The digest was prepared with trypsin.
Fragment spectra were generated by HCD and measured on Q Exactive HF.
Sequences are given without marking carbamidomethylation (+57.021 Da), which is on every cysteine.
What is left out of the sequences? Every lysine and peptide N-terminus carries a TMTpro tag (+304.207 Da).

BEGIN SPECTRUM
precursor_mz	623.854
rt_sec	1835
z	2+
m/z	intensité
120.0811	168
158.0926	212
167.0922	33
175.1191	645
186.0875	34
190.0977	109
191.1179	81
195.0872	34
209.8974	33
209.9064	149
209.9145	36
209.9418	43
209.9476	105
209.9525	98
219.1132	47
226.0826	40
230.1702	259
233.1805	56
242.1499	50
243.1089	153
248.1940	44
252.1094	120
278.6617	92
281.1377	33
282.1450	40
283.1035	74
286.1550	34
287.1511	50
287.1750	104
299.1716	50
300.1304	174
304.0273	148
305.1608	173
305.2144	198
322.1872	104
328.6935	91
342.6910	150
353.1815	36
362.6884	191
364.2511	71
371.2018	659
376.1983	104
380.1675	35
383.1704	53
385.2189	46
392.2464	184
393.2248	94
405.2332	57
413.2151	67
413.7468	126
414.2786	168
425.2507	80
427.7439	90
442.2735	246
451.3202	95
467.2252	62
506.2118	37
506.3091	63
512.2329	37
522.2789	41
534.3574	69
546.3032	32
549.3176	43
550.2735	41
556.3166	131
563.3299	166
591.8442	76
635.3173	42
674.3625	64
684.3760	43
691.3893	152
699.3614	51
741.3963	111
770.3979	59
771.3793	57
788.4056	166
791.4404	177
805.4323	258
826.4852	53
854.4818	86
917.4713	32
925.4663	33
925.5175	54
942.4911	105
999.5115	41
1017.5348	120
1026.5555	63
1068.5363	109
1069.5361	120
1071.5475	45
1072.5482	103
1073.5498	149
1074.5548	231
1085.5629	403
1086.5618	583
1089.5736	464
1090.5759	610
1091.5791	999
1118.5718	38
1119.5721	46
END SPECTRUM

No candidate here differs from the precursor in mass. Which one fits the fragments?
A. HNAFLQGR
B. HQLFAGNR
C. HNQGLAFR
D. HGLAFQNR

C fits best. Ion matches (b and y): 5 for A, 3 for B, 15 for C and 4 for D.

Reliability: 99%
Peak assignments:
immonium F	120.0811
y1-NH3	158.0926
y1	175.1191
int(GLA)	242.1499
int(QGL)	299.1716
int(NQG)	300.1304
y2-NH3	305.1608
whole tag	305.2144
y2	322.1872
b4-NH3++	362.6884
b4++	371.2018
y3-NH3	376.1983
y3	393.2248
int(NQGL)	413.2151
a1	414.2786
b5++	427.7439
b1	442.2735
y4	506.3091
y5-NH3	546.3032
b2	556.3166
y5	563.3299
y6-NH3	674.3625
b3	684.3760
y6	691.3893
b4	741.3963
y7-NH3	788.4056
y7	805.4323
a5	826.4852
b5	854.4818
b6	925.5175